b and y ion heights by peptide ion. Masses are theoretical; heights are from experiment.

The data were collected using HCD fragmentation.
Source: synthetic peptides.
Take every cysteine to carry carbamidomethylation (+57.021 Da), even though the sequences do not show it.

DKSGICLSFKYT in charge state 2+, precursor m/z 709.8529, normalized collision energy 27
{650.3237, 100} (b11++)
{1175.5765, 65} (y10+)
{1136.5769, 57} (b10+)
{1008.4819, 48} (b9+)
{283.1288, 43} (y2+)
{918.4390, 42} (y7+)
{244.1292, 34} (b2+)
{501.2667, 23} (b5+)
{1088.5444, 23} (y9+)
{411.2238, 22} (y3+)
{774.3815, 21} (b7+)
{645.3243, 20} (y5+)
{652.3394, 19} (y11++)
{861.4135, 17} (b8+)
{331.1612, 13} (b3+)
{568.7921, 13} (b10++)
{661.2974, 11} (b6+)
{558.2922, 10} (y4+)
{758.4083, 9} (y6+)
{1031.5231, 8} (y8+)
{120.0655, 6} (y1+)

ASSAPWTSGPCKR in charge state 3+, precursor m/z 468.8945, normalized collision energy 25
{544.7689, 100} (y9++)
{623.8035, 56} (y11++)
{667.3195, 22} (y12++)
{580.2875, 16} (y10++)
{159.0764, 13} (b2+)
{805.3985, 8} (y7+)
{496.2426, 6} (y8++)
{704.3508, 5} (y6+)
{617.3188, 3} (y5+)
{246.1084, 2} (b3+)
{403.2029, 2} (y7++)
{560.2973, 2} (y4+)
{991.4778, 2} (y8+)
{175.1190, 1} (y1+)
{317.1456, 1} (b4+)
{1088.5305, 1} (y9+)

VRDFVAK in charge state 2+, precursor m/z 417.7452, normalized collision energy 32
{518.2722, 100} (b4+)
{617.3406, 97} (b5+)
{147.1128, 66} (y1+)
{688.3777, 63} (b6+)
{218.1499, 43} (y2+)
{371.2037, 33} (b3+)
{256.1768, 7} (b2+)
{579.3137, 5} (y5+)
{464.2867, 4} (y4+)

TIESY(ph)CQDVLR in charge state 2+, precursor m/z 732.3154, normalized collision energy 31
{1120.4493, 100} (y8+)
{215.1390, 80} (b2+)
{175.1190, 69} (y1+)
{790.3876, 48} (y6+)
{1249.4918, 43} (y9+)
{387.2714, 35} (y3+)
{630.3569, 30} (y5+)
{288.2030, 29} (y2+)
{502.2984, 25} (y4+)
{1033.4172, 24} (y7+)

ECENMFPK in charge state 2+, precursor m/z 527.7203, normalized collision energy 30
{244.1656, 100} (y2+)
{765.3600, 44} (y6+)
{391.2340, 33} (y3+)
{636.3174, 26} (y5+)
{147.1128, 16} (y1+)
{522.2745, 11} (y4+)
{290.0805, 8} (b2+)
{463.1989, 7} (y7++)
{925.3906, 5} (y7+)
{664.2065, 2} (b5+)

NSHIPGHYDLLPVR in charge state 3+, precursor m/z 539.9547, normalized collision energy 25
{583.8195, 100} (y10++)
{640.3615, 43} (y11++)
{372.1828, 35} (b7++)
{712.4352, 33} (y6+)
{875.4985, 32} (y7+)
{371.2401, 26} (y3+)
{339.1411, 23} (b3+)
{511.2279, 23} (b9++)
{452.2252, 19} (b4+)
{597.4083, 18} (y5+)
{567.7700, 17} (b10++)
{453.7145, 16} (b8++)
{708.8909, 16} (y12++)
{484.3242, 14} (y4+)
{624.3120, 12} (b11++)
{506.7823, 9} (y8++)
{743.3583, 9} (b7+)
{175.1190, 8} (y1+)
{1166.6317, 8} (y10+)
{202.0822, 4} (b2+)
{438.2529, 4} (y7++)
{606.2994, 4} (b6+)